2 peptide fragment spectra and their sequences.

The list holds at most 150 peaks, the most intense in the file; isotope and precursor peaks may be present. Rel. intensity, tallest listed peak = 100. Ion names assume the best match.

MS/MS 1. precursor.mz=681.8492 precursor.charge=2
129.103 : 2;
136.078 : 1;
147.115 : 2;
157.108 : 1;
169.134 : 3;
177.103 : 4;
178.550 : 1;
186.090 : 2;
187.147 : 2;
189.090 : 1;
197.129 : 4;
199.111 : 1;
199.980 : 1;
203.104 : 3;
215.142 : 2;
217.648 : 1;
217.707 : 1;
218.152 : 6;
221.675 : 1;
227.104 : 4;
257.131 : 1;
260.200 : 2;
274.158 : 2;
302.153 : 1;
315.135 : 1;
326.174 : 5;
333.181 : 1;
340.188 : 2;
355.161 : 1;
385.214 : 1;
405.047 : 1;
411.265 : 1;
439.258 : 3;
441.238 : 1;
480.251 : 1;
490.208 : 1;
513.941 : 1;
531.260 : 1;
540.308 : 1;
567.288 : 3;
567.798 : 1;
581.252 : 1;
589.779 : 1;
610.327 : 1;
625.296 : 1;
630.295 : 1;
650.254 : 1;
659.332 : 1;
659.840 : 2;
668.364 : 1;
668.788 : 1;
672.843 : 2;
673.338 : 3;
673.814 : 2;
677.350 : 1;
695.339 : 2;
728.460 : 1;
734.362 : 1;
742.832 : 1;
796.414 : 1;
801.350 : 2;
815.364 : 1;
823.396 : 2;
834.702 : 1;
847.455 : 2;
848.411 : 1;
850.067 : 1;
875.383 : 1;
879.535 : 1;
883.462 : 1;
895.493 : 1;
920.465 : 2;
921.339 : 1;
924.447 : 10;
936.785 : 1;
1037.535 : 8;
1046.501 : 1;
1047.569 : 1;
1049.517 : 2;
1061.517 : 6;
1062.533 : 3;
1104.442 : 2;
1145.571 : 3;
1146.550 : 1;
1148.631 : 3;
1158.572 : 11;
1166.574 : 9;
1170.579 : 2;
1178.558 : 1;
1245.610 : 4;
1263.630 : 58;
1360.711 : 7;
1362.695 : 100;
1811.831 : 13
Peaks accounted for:
y1 +K 147.115
y2 +A 218.152
y3 +D 333.181
y4 +F 480.251
y5 +S 567.288
y6 +Q 695.339
y7 +Q 823.396
y8 +T 924.447
y9 +L 1037.535
y10 +E 1166.574
y11 +P 1263.630
b2 +VP 197.129
b3 +E 326.174
b4 +L 439.258
b5 +T 540.308
b6 +Q 668.364
b7 +Q 796.414
b8 +S 883.462
b10 +FD 1145.571
y1-H2O 129.103
y11-H2O 1245.610
a2 169.134
a4 411.265
p-H2O^2 672.843
p-NH3^2 673.338
p 1362.695
int PEL 340.188
int PELT 441.238
Top hit: VPELTQQSFDAK
P(correct): 99%
Other possibilities: none
Error: +0.8 ppm
Share of listed intensity explained: 68%

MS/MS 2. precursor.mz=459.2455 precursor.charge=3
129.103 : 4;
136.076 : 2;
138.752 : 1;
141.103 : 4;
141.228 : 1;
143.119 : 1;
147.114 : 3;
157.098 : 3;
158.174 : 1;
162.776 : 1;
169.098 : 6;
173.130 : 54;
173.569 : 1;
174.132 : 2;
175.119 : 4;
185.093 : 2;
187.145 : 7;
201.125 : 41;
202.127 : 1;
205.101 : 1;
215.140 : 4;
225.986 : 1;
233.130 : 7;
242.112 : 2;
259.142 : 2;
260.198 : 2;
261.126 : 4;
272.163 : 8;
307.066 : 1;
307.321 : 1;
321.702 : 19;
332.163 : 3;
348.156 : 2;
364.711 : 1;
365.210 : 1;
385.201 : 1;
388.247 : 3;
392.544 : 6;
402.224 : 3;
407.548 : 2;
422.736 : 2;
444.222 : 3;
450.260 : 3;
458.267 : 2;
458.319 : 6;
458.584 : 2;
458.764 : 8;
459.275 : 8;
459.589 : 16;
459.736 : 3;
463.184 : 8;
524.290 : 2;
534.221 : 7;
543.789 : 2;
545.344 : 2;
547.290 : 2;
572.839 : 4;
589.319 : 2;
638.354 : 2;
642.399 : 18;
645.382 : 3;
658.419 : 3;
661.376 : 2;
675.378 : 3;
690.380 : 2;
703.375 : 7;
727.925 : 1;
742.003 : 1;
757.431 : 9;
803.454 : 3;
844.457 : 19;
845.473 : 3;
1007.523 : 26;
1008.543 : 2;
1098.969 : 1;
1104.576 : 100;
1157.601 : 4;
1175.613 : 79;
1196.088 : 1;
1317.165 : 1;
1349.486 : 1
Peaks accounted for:
y1 +R 175.119
y4 +ELK 545.344
y5 +P 642.399
y5^2 321.702
y6 +D 757.431
y7 +S 844.457
y7^2 422.736
y8 +Y 1007.523
y9 +P 1104.576
y10 +A 1175.613
y10^3 392.544
b2 +TV 201.125
b3 +A 272.163
y9-H2O^2 543.789
y10-H2O 1157.601
a2 173.130
int AP-CO 141.103
int AP 169.098
int PY-CO 233.130
int PY 261.126
int APY 332.163
int PYS 348.156
int PYSD 463.184
Y immonium 136.076
a2 13C 174.132
b2 13C 202.127
Top hit: TVAPYSDPELKR
P(correct): 99%
Other possibilities: none
Error: +0.2 ppm
Share of listed intensity explained: 73%

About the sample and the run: Source organism: Diplonema papillatum. Experimental condition: strain: ATCC 50162; material: cells; medium: ocean salt medium with 1% horse serum and 0.04% yeast extract; time: late exponential phase. Digest: trypsin. The instrument used was LTQ Orbitrap Elite. Processing: isotope clusters collapsed and converted to charge 1; other peaks left as measured.